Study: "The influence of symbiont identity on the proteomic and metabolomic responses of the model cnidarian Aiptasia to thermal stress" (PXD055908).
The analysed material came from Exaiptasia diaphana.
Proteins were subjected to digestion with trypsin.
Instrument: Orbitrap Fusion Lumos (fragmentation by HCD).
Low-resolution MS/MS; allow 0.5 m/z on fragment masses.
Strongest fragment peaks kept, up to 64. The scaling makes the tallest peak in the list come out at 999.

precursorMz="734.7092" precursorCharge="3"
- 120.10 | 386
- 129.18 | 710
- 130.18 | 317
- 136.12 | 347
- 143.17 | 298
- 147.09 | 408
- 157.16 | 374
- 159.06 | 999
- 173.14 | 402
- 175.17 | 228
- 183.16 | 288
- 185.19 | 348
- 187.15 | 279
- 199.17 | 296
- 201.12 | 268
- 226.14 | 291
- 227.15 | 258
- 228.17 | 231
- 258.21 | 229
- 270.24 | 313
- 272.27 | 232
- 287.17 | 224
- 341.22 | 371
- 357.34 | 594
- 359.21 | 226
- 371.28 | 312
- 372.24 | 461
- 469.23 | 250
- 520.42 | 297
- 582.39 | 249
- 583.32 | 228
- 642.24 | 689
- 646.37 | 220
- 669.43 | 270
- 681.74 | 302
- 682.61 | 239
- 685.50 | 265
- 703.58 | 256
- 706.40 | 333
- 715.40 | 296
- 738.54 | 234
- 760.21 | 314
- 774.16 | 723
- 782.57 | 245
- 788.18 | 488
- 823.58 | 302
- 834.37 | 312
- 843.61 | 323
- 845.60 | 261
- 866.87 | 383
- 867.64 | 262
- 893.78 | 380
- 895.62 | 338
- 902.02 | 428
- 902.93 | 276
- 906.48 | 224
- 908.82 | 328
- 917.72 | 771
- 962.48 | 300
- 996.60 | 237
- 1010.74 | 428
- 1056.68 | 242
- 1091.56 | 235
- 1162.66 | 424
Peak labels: 129.18: y(1)-H2O | 357.34: y(3) | 788.18: y(15)++ | 902.02: y(17)++ | 147.09: y(1) | 173.14: b(2) | 895.62: y(8) | 669.43: y(6) | 685.50: b(8) | 582.39: y(5) | 782.57: y(7) | 996.60: y(9) | 287.17: b(4)
Proposed peptides:
  GN(deam)GGINNGPATDHTLLSPQPIK (good)
Elemental formula: C94H152N28O33; Bonds covered: 12 of 21; Protein match: Uncharacterized protein (A0A913XHJ1); Order not fixed by the main ion series: G1-N2, P9-H13, P18-Q19, P20-I21